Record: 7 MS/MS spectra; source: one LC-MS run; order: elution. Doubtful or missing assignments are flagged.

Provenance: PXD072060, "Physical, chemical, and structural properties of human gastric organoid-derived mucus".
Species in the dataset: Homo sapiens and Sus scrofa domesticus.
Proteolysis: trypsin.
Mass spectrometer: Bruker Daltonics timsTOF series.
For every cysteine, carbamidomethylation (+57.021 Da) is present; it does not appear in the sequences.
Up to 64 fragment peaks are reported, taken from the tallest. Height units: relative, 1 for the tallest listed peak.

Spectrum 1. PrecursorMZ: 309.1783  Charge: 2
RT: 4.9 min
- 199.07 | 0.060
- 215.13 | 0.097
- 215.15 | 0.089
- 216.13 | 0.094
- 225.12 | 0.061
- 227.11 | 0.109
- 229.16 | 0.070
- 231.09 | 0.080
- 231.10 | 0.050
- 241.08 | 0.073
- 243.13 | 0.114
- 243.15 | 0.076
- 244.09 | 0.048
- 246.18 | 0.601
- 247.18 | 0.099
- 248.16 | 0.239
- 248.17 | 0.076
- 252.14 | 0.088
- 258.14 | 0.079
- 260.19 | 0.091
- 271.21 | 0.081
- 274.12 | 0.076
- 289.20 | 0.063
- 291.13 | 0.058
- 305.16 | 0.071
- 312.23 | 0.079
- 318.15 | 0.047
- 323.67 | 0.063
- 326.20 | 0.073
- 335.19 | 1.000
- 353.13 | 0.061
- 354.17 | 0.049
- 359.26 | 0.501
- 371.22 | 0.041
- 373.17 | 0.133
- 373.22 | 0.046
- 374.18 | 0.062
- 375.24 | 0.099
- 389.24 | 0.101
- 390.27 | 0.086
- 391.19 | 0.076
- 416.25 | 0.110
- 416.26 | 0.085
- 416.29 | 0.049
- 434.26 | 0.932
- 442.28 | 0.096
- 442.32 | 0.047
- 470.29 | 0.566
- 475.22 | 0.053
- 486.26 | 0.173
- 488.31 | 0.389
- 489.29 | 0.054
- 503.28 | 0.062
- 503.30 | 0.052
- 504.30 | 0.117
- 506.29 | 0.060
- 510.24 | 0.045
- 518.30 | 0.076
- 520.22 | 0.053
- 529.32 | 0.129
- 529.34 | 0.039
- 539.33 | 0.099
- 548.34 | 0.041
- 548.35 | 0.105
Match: no reliable match

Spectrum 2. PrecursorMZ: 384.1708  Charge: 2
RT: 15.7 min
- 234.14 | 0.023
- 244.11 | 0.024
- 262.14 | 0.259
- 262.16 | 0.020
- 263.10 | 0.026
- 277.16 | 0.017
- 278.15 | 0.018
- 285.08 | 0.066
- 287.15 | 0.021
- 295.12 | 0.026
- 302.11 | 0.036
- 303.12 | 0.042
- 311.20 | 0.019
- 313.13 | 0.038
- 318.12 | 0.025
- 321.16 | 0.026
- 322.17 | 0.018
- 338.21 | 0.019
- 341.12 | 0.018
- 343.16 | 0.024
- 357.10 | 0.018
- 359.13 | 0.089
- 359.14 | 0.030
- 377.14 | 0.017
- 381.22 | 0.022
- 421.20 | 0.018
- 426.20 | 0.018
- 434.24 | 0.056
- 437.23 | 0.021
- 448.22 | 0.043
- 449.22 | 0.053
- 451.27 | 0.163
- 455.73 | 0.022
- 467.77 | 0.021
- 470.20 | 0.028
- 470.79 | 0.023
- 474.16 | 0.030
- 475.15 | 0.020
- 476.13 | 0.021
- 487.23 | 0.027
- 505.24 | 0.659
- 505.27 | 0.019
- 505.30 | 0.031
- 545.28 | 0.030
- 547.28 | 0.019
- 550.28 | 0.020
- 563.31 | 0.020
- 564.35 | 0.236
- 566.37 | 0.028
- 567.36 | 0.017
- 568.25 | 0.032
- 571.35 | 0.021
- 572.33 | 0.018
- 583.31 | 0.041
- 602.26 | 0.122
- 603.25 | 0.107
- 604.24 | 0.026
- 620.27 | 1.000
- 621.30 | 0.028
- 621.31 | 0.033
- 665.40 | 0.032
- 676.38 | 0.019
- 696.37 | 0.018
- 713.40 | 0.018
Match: unidentified

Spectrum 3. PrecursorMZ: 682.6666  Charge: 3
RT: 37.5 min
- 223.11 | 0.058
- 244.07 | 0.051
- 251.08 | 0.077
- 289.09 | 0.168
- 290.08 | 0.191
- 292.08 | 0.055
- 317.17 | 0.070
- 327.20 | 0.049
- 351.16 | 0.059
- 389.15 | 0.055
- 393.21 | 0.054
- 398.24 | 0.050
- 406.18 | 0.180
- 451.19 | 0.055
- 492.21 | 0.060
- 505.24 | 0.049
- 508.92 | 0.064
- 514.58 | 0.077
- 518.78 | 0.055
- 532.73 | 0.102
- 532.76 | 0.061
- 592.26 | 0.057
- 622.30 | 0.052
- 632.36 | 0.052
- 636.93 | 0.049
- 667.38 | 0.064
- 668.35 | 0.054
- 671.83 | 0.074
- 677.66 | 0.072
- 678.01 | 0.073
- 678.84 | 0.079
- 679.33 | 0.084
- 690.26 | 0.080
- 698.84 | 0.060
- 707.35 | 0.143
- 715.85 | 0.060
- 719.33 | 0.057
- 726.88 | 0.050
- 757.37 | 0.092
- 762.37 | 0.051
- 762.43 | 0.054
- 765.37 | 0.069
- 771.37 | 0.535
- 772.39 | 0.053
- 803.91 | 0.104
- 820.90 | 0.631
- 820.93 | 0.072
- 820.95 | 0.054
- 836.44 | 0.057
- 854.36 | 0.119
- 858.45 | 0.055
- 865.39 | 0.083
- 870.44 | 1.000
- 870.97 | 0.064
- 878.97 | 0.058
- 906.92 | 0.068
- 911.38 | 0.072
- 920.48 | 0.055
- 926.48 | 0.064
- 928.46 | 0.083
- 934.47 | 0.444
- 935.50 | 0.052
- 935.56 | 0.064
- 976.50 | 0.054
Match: unassigned

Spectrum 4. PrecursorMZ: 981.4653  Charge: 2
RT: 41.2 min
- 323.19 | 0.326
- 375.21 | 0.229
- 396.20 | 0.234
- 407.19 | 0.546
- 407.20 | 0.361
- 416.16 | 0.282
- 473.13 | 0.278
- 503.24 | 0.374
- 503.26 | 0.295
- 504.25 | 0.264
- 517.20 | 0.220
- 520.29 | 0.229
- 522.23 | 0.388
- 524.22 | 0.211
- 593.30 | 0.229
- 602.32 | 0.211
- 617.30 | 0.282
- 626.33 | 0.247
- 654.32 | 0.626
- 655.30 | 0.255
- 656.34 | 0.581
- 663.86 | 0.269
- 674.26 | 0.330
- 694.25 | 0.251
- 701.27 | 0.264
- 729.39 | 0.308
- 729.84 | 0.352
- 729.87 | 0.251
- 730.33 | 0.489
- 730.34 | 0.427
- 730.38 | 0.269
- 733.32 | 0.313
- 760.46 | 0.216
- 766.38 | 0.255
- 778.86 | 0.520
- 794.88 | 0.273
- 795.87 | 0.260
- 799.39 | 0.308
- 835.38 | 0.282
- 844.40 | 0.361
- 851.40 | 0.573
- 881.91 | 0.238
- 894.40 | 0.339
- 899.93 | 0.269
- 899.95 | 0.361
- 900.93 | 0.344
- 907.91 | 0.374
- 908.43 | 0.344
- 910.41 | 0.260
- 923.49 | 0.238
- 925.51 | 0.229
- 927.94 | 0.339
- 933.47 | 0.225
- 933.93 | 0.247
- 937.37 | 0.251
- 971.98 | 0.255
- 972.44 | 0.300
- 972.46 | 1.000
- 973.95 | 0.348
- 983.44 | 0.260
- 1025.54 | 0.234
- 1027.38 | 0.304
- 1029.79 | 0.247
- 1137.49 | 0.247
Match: unassigned

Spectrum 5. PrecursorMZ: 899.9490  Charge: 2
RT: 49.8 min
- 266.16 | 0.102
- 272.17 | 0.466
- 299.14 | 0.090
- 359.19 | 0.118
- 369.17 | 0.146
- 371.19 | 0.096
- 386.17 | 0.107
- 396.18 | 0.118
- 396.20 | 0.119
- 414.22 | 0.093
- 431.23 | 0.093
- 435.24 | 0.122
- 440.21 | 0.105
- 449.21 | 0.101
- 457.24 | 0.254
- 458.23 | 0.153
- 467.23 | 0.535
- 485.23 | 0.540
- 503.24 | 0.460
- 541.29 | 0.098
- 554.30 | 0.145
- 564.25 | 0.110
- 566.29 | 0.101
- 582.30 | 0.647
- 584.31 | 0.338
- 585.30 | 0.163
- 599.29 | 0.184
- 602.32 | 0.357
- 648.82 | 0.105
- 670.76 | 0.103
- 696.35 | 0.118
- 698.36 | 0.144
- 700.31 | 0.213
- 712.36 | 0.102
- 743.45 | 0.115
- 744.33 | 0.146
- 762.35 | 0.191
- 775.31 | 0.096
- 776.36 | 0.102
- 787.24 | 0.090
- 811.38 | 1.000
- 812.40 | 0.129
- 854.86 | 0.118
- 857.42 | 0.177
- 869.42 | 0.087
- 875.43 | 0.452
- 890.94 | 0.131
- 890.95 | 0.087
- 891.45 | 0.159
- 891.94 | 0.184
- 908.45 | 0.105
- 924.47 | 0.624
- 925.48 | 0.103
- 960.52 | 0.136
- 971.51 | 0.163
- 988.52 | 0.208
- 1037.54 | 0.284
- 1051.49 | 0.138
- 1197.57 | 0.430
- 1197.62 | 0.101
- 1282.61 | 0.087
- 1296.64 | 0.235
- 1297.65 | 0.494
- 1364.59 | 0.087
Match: unidentified

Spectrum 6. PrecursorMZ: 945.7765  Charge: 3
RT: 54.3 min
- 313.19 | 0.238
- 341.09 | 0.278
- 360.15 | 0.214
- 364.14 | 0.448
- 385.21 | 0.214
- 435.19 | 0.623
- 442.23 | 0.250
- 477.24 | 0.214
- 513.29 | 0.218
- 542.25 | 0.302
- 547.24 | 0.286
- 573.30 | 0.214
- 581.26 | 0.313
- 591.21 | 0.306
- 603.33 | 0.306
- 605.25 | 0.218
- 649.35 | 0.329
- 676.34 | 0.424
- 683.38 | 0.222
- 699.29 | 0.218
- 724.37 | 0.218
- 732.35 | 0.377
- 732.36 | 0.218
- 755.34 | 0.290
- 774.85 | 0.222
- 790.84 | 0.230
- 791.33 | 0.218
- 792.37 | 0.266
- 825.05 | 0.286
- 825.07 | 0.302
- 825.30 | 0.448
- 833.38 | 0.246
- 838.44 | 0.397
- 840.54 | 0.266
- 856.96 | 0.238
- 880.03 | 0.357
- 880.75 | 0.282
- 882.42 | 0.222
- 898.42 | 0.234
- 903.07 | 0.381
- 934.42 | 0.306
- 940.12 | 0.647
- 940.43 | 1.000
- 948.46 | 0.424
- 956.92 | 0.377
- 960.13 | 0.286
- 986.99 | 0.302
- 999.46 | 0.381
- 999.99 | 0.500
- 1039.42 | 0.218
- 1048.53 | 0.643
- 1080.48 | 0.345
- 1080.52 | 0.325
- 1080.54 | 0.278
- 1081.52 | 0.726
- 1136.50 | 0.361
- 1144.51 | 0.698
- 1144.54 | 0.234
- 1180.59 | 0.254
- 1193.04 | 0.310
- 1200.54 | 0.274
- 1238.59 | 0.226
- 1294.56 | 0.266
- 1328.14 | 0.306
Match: no reliable match

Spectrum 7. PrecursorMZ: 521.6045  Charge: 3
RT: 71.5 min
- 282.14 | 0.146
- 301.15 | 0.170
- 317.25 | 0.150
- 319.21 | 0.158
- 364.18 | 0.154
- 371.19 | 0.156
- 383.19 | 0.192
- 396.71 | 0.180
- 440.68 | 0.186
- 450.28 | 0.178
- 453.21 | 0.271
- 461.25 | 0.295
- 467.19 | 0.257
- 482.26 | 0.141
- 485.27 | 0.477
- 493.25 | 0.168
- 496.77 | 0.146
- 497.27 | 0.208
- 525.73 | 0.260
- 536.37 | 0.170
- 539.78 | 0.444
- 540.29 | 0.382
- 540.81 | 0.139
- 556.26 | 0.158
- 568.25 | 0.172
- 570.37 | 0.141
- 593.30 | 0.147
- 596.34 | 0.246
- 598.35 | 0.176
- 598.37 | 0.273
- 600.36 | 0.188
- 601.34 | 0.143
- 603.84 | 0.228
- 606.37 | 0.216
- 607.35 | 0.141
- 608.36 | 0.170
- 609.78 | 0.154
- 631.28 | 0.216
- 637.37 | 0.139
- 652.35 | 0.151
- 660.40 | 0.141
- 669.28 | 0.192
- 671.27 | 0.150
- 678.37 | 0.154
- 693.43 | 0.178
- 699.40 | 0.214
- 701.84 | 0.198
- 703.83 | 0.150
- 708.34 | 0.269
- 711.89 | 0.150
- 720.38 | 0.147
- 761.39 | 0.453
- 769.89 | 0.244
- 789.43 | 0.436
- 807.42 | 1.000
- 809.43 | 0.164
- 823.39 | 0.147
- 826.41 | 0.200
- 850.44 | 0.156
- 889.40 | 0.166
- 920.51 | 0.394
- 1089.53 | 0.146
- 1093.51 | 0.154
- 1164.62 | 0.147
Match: not identified